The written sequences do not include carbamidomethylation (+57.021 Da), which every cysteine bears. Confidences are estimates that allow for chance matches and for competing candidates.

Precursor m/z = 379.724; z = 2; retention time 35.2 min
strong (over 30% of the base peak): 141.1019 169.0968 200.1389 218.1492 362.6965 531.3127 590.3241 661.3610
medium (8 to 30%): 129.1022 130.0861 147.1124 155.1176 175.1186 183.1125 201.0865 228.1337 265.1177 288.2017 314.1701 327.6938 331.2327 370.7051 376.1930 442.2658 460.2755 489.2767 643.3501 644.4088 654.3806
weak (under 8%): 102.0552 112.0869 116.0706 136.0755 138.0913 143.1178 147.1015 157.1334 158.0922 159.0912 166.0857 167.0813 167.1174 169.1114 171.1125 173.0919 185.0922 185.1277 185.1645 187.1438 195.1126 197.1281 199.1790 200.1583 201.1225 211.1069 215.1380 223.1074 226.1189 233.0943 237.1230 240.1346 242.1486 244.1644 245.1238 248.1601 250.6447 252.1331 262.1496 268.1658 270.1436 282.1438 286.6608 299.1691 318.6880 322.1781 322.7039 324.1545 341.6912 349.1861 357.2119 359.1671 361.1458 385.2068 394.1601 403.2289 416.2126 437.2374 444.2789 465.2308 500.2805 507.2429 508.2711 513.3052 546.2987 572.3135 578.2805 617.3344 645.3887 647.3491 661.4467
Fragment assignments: 147.11 y1 +K, 218.15 y2 +A, 331.23 y3 +L, 460.28 y4 +E, 531.31 y5 +A, 322.70 y6^2 +L, 228.13 b2 +NL, 299.17 b3 +A, 129.10 y1-18, 130.09 y1-17, 201.12 y2-17, 442.27 y4-18, 513.31 y5-18, 211.11 b2-17, 282.14 b3-17, 200.14 a2, 314.17 internal LAE, 385.21 internal AELA, 102.06 E immonium
Putative IDs:
1. NLAELAK	99%
Modified residues: none
Elemental formula: C33H59N9O11
Calculated monoisotopic mass: 757.4334 Da
Stretches of unproven order: none

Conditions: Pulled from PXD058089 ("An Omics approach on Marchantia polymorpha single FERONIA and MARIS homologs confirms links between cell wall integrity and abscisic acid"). Species: Marchantia polymorpha. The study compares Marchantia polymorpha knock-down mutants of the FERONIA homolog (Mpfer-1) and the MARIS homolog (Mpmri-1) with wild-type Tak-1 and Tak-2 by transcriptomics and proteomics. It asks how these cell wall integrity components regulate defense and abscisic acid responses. Experimental condition: run type: fraction series; material: thallus with rhizoids; pooled conditions: Tak-1, Tak-2, Mpfer-1, Mpmri-1; extract: strong cation exchange fractionation; fraction: SCX fraction 6. enzyme=trypsin. Instrument used: Q Exactive Plus. Fragmentation used: HCD.